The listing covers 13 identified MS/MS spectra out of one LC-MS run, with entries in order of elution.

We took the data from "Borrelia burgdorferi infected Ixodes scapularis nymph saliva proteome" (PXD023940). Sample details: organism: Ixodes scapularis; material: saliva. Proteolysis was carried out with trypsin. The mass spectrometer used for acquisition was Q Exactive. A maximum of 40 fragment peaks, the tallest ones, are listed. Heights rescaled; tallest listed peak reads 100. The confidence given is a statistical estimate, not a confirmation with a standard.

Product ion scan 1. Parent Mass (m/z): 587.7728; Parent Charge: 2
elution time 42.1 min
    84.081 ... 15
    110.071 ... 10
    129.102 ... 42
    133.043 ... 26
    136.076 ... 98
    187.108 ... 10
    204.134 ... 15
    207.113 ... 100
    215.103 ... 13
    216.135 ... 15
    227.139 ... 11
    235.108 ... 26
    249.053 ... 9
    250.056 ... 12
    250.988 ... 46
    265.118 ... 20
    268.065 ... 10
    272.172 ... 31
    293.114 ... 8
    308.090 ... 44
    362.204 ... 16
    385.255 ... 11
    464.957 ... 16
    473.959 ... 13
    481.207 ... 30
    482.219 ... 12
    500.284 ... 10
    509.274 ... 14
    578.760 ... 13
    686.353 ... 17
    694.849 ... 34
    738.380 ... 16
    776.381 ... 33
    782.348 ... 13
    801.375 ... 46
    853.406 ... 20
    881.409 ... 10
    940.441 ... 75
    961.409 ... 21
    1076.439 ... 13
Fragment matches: 207.113: a2; 136.076: immonium Y; 940.441: y9; 129.102: y1-H2O; 235.108: b2; 853.406: y8; 738.380: y7; 362.204: y4; 84.081: immonium K-NH3; 509.274: y5
Assignment: AYSDTQFGGTK
Reliability: firm
Could also be: nothing close

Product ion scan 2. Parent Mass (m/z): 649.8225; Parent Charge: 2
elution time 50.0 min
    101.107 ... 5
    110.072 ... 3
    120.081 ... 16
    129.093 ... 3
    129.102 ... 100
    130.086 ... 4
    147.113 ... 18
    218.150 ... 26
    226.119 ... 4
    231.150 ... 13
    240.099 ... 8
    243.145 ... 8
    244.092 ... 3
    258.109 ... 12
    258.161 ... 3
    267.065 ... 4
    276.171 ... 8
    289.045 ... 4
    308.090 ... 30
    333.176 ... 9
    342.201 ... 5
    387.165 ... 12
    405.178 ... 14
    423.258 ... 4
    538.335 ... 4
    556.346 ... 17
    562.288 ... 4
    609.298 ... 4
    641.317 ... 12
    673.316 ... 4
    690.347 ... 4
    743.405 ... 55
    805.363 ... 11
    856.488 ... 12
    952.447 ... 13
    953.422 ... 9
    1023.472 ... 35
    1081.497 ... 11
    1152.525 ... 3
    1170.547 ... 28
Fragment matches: 129.102: y1-H2O; 1023.472: y9; 1170.547: y10; 218.150: y2; 147.113: y1; 120.081: immonium F; 952.447: y8; 641.317: precursor-NH3 2+; 805.363: y7; 1081.497: b9; 333.176: y3; 276.171: b2; 101.107: a1; 690.347: y6; 673.316: y6-NH3; 562.288: y5; 130.086: y1-NH3; 609.298: b5; 258.161: b2-H2O; 244.092: internal DQ; 1152.525: b10
Assignment: KFAFDQTQDAK
Reliability: firm
Could also be: nothing close

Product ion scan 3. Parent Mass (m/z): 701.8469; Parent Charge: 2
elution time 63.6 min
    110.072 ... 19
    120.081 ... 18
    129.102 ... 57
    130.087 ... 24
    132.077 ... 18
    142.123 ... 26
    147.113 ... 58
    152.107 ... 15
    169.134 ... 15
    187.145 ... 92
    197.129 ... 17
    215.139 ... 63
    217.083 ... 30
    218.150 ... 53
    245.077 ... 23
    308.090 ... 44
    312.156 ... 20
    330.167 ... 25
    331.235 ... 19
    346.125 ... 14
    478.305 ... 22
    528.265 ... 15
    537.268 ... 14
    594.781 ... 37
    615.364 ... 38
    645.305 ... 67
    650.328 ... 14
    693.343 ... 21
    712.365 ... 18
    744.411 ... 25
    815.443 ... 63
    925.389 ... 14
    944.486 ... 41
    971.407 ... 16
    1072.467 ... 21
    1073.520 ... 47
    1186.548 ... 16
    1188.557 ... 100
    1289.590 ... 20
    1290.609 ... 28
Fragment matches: 1188.557: y10; 187.145: a2; 645.305: y11 2+; 215.139: b2; 815.443: y7; 147.113: y1; 129.102: y1-H2O; 218.150: y2; 1073.520: y9; 944.486: y8; 615.364: y5; 594.781: y10 2+; 217.083: internal TD; 330.167: b3; 744.411: y6; 130.087: y1-NH3; 245.077: internal DE; 478.305: y4; 1072.467: b9; 312.156: b3-H2O; 110.072: immonium H; 331.235: y3; 120.081: immonium F; 197.129: b2-H2O; 528.265: y9-H2O 2+; 537.268: y9 2+; 346.125: internal TDE; 925.389: b8
Assignment: LTDEEAEHFLAK
Reliability: firm
Could also be: nothing close

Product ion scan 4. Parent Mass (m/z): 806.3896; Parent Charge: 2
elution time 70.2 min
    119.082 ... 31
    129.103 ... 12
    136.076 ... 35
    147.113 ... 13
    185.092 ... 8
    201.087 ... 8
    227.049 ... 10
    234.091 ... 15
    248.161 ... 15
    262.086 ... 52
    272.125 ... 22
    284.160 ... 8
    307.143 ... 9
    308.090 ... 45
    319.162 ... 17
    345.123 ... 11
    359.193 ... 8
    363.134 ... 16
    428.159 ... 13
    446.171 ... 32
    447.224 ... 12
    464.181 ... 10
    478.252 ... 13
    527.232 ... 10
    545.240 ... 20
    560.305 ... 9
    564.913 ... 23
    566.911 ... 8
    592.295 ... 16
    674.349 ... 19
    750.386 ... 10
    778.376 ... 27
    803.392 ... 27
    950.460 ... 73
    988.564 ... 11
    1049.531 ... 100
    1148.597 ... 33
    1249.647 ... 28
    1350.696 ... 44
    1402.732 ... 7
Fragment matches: 1049.531: y9; 950.460: y8; 262.086: b2; 1350.696: y12; 1148.597: y10; 446.171: b4-H2O; 1249.647: y11; 803.392: y7; 545.240: b5-H2O; 674.349: y6; 319.162: y3; 363.134: b3; 234.091: a2; 147.113: y1; 447.224: y4; 129.103: y1-H2O; 345.123: b3-H2O; 464.181: b4; 560.305: y5
Assignment: TC(cam)TTVVFENLQGDK
Reliability: firm
Could also be: nothing close

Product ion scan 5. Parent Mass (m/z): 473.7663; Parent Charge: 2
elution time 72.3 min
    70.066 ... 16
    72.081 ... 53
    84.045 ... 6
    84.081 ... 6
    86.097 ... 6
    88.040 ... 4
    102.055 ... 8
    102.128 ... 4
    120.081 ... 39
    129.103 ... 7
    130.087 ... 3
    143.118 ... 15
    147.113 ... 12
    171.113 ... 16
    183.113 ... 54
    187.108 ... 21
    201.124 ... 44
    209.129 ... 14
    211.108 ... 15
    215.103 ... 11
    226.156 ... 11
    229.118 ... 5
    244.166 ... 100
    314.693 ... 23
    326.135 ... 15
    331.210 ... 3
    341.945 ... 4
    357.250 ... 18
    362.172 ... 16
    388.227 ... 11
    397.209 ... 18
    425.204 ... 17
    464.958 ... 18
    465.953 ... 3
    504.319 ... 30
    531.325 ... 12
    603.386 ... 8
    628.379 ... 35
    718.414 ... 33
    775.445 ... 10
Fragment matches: 244.166: y2; 72.081: immonium V; 201.124: a2; 120.081: immonium F; 718.414: y6; 504.319: y4; 187.108: internal VD-CO; 357.250: y3; 425.204: b4-H2O; 70.066: immonium P; 362.172: internal DVF; 211.108: b2-H2O; 326.135: b3-H2O; 147.113: y1; 226.156: y2-H2O; 215.103: internal VD; 603.386: y5; 102.055: a1; 129.103: y1-H2O; 84.045: immonium E-H2O; 86.097: immonium L/I; 84.081: immonium K-NH3; 229.118: b2; 88.040: immonium D; 130.087: y1-NH3
Assignment: EVDVFLPK
Reliability: firm
Could also be: nothing close

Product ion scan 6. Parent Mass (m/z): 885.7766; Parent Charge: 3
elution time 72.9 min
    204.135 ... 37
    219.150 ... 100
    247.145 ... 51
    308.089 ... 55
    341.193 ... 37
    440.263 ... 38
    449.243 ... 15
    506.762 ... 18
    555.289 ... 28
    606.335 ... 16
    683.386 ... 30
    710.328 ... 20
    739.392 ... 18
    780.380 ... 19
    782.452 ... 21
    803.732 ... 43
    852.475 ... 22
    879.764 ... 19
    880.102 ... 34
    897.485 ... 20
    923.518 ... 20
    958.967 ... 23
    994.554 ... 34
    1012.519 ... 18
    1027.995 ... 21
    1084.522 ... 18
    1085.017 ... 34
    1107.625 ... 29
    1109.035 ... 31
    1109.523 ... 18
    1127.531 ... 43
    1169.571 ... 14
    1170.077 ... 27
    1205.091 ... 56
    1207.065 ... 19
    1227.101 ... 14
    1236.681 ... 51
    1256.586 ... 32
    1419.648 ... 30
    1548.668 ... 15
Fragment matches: 219.150: a2; 1205.091: y22 2+; 247.145: b2; 1236.681: b12; 1127.531: y10; 803.732: y22 3+; 440.263: y4; 204.135: y2; 341.193: y3; 994.554: b10; 1085.017: y19 2+ iso1; 880.102: precursor-NH3 3+; 1256.586: y11; 1419.648: y12; 683.386: y6; 1107.625: b11; 555.289: y5; 1170.077: y21 2+ iso1; 958.967: y17 2+; 852.475: b8; 782.452: y7; 923.518: b9; 710.328: y12 2+; 897.485: y8; 879.764: precursor-H2O 3+; 1084.522: y19 2+; 739.392: b7; 1109.523: y10-H2O; 1012.519: y9; 506.762: y9 2+; 1548.668: y13; 449.243: y8 2+; 1169.571: y21 2+
Assignment: FVAGLNHLAALEYEDDDVKDVHGK
Reliability: firm
Could also be: nothing close

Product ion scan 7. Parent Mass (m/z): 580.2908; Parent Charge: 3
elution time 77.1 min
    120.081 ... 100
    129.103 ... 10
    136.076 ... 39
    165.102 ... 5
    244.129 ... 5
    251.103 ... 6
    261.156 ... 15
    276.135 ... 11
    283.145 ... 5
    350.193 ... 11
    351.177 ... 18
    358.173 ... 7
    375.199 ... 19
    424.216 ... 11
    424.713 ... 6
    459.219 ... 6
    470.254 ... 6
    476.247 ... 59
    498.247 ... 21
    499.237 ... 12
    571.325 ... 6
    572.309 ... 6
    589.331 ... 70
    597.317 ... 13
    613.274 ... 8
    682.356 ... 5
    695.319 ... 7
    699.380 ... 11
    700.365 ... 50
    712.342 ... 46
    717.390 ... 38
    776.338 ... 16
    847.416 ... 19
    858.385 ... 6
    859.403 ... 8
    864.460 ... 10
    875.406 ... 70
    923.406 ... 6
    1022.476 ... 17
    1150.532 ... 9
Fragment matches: 120.081: immonium F; 589.331: y5; 875.406: b7; 476.247: y4; 700.365: y6-NH3; 712.342: b6; 136.076: immonium Y; 717.390: y6; 498.247: b4; 847.416: a7; 375.199: y3; 351.177: b3; 1022.476: b8; 261.156: y2; 597.317: b5; 699.380: y6-H2O; 276.135: internal FQ; 350.193: y6-H2O 2+; 424.216: y7-NH3 2+; 864.460: y7; 129.103: y1-H2O; 1150.532: b9; 695.319: b6-NH3; 358.173: y3-NH3; 858.385: b7-NH3; 571.325: y5-H2O; 572.309: y5-NH3; 470.254: a4; 459.219: y4-NH3; 244.129: y2-NH3
Assignment: VNHFVDYFQLTNNK
Reliability: firm
Could also be: nothing close

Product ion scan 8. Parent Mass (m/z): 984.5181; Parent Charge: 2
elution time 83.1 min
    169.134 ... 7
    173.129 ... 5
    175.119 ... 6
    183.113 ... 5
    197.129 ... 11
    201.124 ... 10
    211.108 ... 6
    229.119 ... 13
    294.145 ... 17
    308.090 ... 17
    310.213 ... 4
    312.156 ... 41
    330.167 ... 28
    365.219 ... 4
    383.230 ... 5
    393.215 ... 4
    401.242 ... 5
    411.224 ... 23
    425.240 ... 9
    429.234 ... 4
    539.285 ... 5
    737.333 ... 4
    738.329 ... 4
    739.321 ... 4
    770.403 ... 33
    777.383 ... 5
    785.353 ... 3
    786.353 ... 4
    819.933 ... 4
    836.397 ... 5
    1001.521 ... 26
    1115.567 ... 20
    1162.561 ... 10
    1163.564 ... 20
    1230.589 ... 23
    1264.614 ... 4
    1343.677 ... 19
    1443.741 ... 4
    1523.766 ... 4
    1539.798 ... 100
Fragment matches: 1539.798: y13; 312.156: b3-H2O; 770.403: y13 2+; 330.167: b3; 1001.521: y8; 1230.589: y10; 411.224: b4-H2O; 1115.567: y9; 1343.677: y11; 229.119: b2; 197.129: internal VP; 201.124: a2; 425.240: internal PVID; 169.134: internal VP-CO; 211.108: b2-H2O; 175.119: y1; 539.285: internal PVIDN; 401.242: a4; 310.213: internal PVI; 429.234: b4; 819.933: y14 2+
Assignment: EVTVPVIDNPTC(cam)QNLLR
Reliability: firm
Could also be: nothing close

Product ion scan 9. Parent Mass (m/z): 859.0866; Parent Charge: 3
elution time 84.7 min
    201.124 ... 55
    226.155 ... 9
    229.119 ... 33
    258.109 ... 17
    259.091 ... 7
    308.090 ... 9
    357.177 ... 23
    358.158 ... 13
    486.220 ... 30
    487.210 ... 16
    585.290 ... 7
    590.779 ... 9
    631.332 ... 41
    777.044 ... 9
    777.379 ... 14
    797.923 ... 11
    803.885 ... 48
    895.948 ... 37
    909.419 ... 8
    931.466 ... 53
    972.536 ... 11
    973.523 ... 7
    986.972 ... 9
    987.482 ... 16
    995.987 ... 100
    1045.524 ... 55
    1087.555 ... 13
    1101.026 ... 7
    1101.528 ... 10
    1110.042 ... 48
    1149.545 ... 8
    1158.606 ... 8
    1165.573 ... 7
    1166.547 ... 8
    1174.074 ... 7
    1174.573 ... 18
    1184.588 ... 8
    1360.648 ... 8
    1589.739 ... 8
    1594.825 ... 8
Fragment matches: 995.987: y17 2+; 1045.524: y18 2+; 201.124: a2; 931.466: y16 2+; 1110.042: y19 2+; 803.885: y13 2+; 631.332: y5; 895.948: y15 2+; 229.119: b2; 486.220: b4; 357.177: b3; 1174.573: y20 2+ iso1; 258.109: internal QE; 987.482: y17-NH3 2+; 1101.528: y19-NH3 2+; 590.779: y9 2+; 909.419: y7; 1589.739: y13-NH3; 585.290: b5; 1174.074: y20 2+
Assignment: DLQEVEAALPITDRDYDHVYGR
Reliability: good
Could also be: nothing close

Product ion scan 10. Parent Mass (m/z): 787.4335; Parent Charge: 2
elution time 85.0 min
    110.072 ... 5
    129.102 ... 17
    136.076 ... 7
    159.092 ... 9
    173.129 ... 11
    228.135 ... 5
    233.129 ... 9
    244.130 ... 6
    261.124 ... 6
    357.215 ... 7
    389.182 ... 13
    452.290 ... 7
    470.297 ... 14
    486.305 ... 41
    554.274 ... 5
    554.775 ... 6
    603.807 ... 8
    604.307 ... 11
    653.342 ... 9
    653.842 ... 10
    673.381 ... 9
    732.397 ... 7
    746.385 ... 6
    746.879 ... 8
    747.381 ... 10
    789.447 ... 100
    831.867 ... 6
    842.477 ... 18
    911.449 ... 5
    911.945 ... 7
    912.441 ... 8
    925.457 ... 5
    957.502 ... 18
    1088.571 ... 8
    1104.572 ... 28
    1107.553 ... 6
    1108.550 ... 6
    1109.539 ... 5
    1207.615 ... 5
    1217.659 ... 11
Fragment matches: 486.305: y4; 1104.572: y10; 957.502: y9; 842.477: y8; 470.297: b4; 1217.659: y11; 673.381: y12 2+; 1088.571: b10; 452.290: b4-H2O; 357.215: b3; 732.397: b6
Assignment: IDKLFDGALDPLTR
Reliability: good
Could also be: nothing close

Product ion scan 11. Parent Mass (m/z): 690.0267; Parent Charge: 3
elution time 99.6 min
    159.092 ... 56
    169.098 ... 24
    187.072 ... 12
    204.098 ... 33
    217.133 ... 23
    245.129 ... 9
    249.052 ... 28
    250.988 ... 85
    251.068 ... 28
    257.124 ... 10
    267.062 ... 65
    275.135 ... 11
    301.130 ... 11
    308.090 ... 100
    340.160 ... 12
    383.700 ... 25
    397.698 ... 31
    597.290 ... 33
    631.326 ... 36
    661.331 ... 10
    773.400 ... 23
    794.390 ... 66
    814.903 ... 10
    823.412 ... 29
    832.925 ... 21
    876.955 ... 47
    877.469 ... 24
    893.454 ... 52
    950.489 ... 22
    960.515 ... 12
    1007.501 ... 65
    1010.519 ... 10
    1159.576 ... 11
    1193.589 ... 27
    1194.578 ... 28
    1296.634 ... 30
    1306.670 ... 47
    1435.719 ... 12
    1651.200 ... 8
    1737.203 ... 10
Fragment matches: 159.092: immonium W; 876.955: y14 2+; 1296.634: y10; 169.098: b2; 950.489: y15 2+; 1159.576: y9
Assignment: APFPVFIHEAWLINEER
Reliability: good
Could also be: nothing close

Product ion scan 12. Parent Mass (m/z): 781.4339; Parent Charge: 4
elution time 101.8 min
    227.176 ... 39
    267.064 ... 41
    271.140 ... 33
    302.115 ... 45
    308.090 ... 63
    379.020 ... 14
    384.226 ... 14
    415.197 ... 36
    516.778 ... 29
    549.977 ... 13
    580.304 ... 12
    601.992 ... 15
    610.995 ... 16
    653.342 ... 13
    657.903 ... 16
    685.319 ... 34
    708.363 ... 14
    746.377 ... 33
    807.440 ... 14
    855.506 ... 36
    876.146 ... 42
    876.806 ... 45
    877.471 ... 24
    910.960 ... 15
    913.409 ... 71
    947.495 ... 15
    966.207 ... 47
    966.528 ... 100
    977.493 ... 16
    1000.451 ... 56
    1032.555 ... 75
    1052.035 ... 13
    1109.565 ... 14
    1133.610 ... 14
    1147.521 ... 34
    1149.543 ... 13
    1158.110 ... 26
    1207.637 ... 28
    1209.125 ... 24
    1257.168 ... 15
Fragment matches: 1032.555: y9; 876.146: y23 3+; 227.176: b2; 271.140: internal GNV; 516.778: y9 2+; 1207.637: y21 2+; 1158.110: y20 2+; 1257.168: y22 2+; 1133.610: y10; 384.226: internal LGNV; 807.440: y7; 708.363: y6; 1052.035: y18 2+; 580.304: y5
Assignment: LLGNVLVVVLSHHFGKEFTPQVQAAYQK
Reliability: good
Could also be: nothing close

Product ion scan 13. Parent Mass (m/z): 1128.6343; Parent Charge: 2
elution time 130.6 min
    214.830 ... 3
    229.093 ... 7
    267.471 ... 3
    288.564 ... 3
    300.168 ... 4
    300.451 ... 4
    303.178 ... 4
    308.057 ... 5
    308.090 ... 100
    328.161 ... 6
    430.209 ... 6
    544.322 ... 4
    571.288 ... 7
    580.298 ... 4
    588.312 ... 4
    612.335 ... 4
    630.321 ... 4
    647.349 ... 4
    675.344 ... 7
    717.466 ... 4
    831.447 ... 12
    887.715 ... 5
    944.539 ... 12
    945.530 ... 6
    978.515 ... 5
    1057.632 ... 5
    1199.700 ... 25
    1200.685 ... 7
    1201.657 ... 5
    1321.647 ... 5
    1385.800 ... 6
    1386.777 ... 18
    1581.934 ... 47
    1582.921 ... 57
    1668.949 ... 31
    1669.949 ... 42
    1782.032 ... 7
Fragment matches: 1581.934: y16; 1669.949: y17 iso1; 1668.949: y17; 1199.700: y12; 944.539: y9; 831.447: y8; 571.288: b6-NH3; 229.093: b3; 1782.032: y18; 675.344: b7; 328.161: b4; 1385.800: y14; 1057.632: y10; 544.322: y5; 588.312: b6; 647.349: a7; 303.178: y3; 300.168: a4
Assignment: GGNVFLSPVSVAAILGMVQLGAR
Reliability: firm
Could also be: nothing close